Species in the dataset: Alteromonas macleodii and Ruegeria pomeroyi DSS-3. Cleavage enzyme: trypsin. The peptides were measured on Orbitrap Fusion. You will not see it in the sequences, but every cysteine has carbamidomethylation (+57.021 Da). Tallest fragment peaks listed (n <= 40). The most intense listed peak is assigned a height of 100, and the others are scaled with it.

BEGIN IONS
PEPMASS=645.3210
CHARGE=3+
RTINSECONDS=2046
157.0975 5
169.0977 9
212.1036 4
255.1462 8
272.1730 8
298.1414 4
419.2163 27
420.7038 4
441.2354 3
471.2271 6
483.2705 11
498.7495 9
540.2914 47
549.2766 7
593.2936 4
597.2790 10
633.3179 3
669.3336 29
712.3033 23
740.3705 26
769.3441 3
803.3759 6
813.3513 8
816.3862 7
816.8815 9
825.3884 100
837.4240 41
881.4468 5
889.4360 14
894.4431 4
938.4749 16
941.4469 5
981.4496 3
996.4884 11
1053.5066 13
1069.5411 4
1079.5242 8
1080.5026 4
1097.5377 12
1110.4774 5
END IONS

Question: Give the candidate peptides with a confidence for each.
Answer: GVKPNRGGDDTPAEGPNPR
Match confidence: firm

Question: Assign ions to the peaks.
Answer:
m/z 157.0975: b2
m/z 169.0977: internal PA
m/z 212.1036: internal PN
m/z 255.1462: y2-NH3
m/z 272.1730: y2
m/z 298.1414: internal PAE
m/z 419.2163: y8²⁺
m/z 441.2354: b9²⁺
m/z 483.2705: y4
m/z 498.7495: b10²⁺
m/z 540.2914: y5
m/z 549.2766: b11²⁺
m/z 593.2936: y17³⁺
m/z 597.2790: internal PNRGGD
m/z 633.3179: b13²⁺
m/z 669.3336: y6
m/z 740.3705: y7
m/z 816.3862: y16-H2O²⁺
m/z 816.8815: y16-NH3²⁺
m/z 825.3884: y16²⁺
m/z 837.4240: y8
m/z 889.4360: y17²⁺
m/z 938.4749: y9
m/z 996.4884: b10
m/z 1053.5066: y10
m/z 1069.5411: a11
m/z 1079.5242: b11-H2O
m/z 1080.5026: b11-NH3
m/z 1097.5377: b11